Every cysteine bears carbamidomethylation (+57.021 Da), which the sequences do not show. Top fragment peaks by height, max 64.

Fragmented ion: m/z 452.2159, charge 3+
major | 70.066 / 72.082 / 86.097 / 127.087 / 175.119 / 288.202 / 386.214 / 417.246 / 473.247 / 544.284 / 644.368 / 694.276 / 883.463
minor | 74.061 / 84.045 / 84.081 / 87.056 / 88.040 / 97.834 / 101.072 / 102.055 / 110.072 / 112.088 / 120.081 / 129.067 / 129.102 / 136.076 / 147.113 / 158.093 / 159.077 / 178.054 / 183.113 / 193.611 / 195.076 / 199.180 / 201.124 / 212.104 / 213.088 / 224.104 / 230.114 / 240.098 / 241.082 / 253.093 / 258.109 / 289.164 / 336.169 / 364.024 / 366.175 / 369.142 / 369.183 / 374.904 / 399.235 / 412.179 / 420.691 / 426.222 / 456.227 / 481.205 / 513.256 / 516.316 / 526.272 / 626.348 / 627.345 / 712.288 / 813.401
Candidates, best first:
1) DHLDSGSVASPNR | very strong, 99%
Elemental formula: C54H87N19O22
Calculated monoisotopic mass: 1353.6273 Da
Error: -1.1 ppm
Intensity explained: 53%
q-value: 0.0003
Protein: Urocanate hydratase (hutU, Q9HU83)
Residues: 443-455
Order not fixed by the main ion series: D1-H2, S5-S7
Peaks accounted for:
70.07 imm(P)
72.08 imm(V)
86.10 imm(L/I)
87.06 imm(N)
88.04 a1
110.07 imm(H)
112.09 imm(R-NH3)
158.09 y1-NH3
159.08 int(AS)
175.12 y1
193.61 y3^2
212.10 int(PN)
253.09 b2
289.16 y2
366.18 b3
386.21 y3
473.25 y4
481.21 b4
526.27 y5-H2O
544.28 y5
694.28 b7-H2O
712.29 b7

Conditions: The sample analysed here came from Pseudomonas aeruginosa BWHPSA046. Experimental condition: strain: PAO1; material: total cell lysate; extract: streptavidin enrichment of desthiobiotin-clicked proteins. The digest was prepared with trypsin. Mass spectrometer: Q Exactive Plus. The software merged each recognised isotope cluster into one peak at charge 1.